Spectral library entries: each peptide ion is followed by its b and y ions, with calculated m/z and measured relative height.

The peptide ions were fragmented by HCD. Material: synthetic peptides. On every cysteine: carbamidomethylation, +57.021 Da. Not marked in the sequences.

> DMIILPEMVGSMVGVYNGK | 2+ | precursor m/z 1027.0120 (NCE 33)
"147.113","1" "y1";
"204.134","5" "y2";
"247.075","70" "b2";
"318.177","9" "y3";
"360.159","100" "b3";
"473.243","28" "b4";
"481.241","17" "y4";
"580.309","3" "y5";
"586.327","3" "b5";
"621.305","1" "y12²⁺";
"637.330","21" "y6";
"683.380","1" "b6";
"734.352","2" "y14²⁺";
"736.399","10" "y7";
"790.894","1" "y15²⁺";
"812.422","1" "b7";
"867.439","5" "y8";
"943.463","1" "b8";
"954.471","5" "y9";
"1011.493","19" "y10";
"1110.561","8" "y11";
"1241.602","5" "y12";
"1370.644","2" "y13";
"1467.697","32" "y14";
"1580.781","4" "y15";
"1693.865","1" "y16"

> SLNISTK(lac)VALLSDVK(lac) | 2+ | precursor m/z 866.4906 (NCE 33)
"201.123","6" "b2";
"219.134","6" "y1";
"315.166","29" "b3";
"428.250","5" "b4";
"458.261","54" "b8²⁺";
"515.282","39" "b5";
"616.330","7" "b6";
"633.345","5" "y5";
"746.429","50" "y6";
"816.446","9" "b7";
"817.467","26" "y7";
"915.515","6" "b8";
"916.535","27" "y8";
"986.552","12" "b9";
"1217.699","100" "y10";
"1417.815","13" "y12";
"1531.858","13" "y13"

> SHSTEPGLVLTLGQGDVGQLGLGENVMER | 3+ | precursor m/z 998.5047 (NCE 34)
"175.119","26" "y1";
"225.098","30" "b2";
"304.162","8" "y2";
"312.130","8" "b3";
"405.193","5" "b8²⁺";
"413.178","2" "b4";
"435.202","15" "y3";
"454.727","12" "b9²⁺";
"534.270","7" "y4";
"542.221","36" "b5";
"561.793","5" "b11²⁺";
"648.313","20" "y5";
"696.295","11" "b7";
"777.356","11" "y6";
"809.379","39" "b8";
"834.377","60" "y7";
"908.447","45" "b9";
"947.461","23" "y8";
"1004.483","100" "y9";
"1021.531","20" "b10";
"1117.567","36" "y10";
"1122.579","11" "b11";
"1235.663","13" "b12";
"1245.626","7" "y11";
"1292.684","5" "b13";
"1302.647","58" "y12";
"1401.715","18" "y13";
"1516.742","4" "y14";
"1573.764","11" "y15";
"1758.844","10" "y17"

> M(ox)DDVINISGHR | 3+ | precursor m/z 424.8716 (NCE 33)
"156.593","2" "y2²⁺";
"175.119","48" "y1";
"185.103","3" "y3²⁺";
"228.619","7" "y4²⁺";
"263.070","15" "b2";
"285.161","2" "y5²⁺";
"312.178","6" "y2";
"342.183","1" "y6²⁺";
"369.199","38" "y3";
"378.097","34" "b3";
"398.725","1" "y7²⁺";
"456.231","100" "y4";
"477.165","29" "b4";
"569.315","22" "y5";
"590.249","6" "b5";
"683.358","24" "y6";
"704.292","3" "b6";
"796.442","5" "y7"

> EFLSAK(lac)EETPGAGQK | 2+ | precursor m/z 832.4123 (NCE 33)
"147.113","8" "y1";
"275.171","2" "y2";
"277.118","42" "b2";
"332.193","15" "y3";
"390.202","5" "b3";
"403.230","6" "y4";
"460.251","5" "y5";
"477.234","3" "b4";
"548.271","2" "b5";
"557.304","100" "y6";
"558.780","4" "y10²⁺";
"658.352","28" "y7";
"748.388","1" "b6";
"787.394","20" "y8";
"916.437","39" "y9";
"1006.473","1" "b8";
"1116.553","28" "y10";
"1187.590","17" "y11";
"1274.622","29" "y12";
"1387.706","5" "y13"

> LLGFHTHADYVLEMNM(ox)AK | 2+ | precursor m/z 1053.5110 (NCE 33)
"147.113","61" "y1";
"218.150","100" "y2";
"365.185","52" "y3";
"568.324","53" "b5";
"578.283","51" "b10²⁺";
"627.817","57" "b11²⁺";
"992.495","84" "b9";
"1254.627","40" "b11"

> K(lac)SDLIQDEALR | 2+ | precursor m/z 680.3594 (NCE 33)
"175.119","40" "y1";
"288.155","29" "b2";
"288.203","7" "y2";
"359.240","15" "y3";
"403.182","99" "b3";
"488.283","40" "y4";
"516.266","25" "b4";
"603.310","31" "y5";
"629.350","3" "b5";
"731.368","100" "y6";
"844.452","90" "y7";
"957.536","42" "y8";
"1072.563","91" "y9";
"1159.595","79" "y10"